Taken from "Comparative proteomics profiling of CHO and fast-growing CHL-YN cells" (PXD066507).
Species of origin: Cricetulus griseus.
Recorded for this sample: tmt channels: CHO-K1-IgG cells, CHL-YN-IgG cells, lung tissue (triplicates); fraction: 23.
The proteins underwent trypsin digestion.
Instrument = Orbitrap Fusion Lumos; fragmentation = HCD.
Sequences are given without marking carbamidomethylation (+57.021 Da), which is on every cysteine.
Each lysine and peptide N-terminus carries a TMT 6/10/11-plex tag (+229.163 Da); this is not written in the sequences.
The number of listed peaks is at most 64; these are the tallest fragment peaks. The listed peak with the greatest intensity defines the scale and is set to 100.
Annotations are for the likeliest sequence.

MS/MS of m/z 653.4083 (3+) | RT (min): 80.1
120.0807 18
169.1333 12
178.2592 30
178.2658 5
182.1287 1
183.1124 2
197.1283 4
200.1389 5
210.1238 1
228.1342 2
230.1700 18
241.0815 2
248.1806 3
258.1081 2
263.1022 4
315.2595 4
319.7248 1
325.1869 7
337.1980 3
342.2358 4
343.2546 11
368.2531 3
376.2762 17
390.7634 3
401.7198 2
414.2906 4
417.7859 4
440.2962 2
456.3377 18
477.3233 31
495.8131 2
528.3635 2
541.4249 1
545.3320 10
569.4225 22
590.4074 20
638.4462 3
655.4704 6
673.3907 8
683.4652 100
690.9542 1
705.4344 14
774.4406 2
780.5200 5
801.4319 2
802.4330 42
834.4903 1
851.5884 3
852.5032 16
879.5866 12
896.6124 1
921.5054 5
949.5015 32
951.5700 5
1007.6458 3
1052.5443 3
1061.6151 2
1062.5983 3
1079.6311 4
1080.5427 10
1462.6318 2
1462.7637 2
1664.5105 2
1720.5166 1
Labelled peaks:
- y1, 376.2762
- y2, 477.3233
- y3, 590.4074
- y4, 705.4344
- y5, 852.5032
- y6, 951.5700
- y7, 1079.6311
- b1, 343.2546
- b2, 456.3377
- b3, 569.4225
- b4, 683.4652
- b5, 780.5200
- b6, 879.5866
- b7, 1007.6458
- y5-H2O, 834.4903
- y7-H2O, 1061.6151
- y7-NH3, 1062.5983
- a1, 315.2595
- a3, 541.4249
- a4, 655.4704
- a6, 851.5884
- PV-CO internal, 169.1333
- PV internal, 197.1283
- LN-CO internal, 200.1389
- LN internal, 228.1342
- FD internal, 263.1022
- LNP internal, 325.1869
- imm(F), 120.0807
- whole tag, 230.1700
Putative IDs:
  ILLNPVQVFDITK: 99%
Modified residues: only the fixed ones
Matched intensity: 64%
Backbone bonds with an ion: 12 of 12
Observed mass: 1957.203 Da